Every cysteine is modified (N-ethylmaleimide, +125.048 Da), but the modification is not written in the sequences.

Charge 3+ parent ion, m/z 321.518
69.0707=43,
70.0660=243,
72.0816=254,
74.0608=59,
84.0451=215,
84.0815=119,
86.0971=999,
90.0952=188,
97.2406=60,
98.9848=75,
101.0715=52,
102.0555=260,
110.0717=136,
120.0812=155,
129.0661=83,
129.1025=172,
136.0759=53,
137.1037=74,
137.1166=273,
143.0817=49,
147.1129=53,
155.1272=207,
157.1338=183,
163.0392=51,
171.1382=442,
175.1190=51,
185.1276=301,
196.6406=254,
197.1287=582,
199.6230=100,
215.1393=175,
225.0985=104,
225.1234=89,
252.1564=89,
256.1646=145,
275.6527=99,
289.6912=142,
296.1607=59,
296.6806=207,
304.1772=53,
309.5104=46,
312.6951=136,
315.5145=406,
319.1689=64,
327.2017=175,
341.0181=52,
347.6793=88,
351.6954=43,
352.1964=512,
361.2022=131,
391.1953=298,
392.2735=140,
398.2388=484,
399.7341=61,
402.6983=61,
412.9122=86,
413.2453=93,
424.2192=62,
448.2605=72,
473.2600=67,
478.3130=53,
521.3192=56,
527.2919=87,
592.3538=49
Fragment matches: y1 +R[Label:13C(6)15N(4)] at 185.1276 | y3 +AK[Label:13C(6)15N(2)] at 392.2735 | y3^2 at 196.6406 | y4 +E at 521.3192 | y5 +A at 592.3538 | y5^2 at 296.6806 | y6^2 +E at 361.2022 | y4-H2O^2 at 252.1564 | y6-H2O^2 at 352.1964 | b2-NH3 at 225.1234 | b4-H2O at 424.2192 | a1 at 101.0715 | precursor-H2O^3 at 315.5145 | immonium E-H2O at 84.0451 | immonium L/I at 86.0971 | immonium E at 102.0555
Proposed sequence: QLEAEAK[Label:13C(6)15N(2)]R[Label:13C(6)15N(4)] [probable, 95%]
Chemical formula: C27[13C]12H69N7[15N]6O14 | Share of listed intensity explained: 37% | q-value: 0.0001 | Protein match: Microfibrillar-associated protein 1 (Mfap1, Q9W062) | Residues: 260-267 | Protein's organism: Drosophila melanogaster | Precursor neutral mass: 961.532 Da | Order not shown by the fragments: Q1-L2, A6-K7

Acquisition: Source species: Drosophila melanogaster. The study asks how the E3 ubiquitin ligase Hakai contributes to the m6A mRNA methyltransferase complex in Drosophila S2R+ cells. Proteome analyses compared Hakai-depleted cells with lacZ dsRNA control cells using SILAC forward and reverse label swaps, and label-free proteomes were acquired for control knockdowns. Recorded for this sample: strain: S2R+; material: cells; silac mix: Hakai knockdown (heavy) vs lacZ control knockdown (light), forward. The proteins were cleaved with trypsin. Spectra were acquired by HCD fragmentation; the instrument was Q Exactive Plus.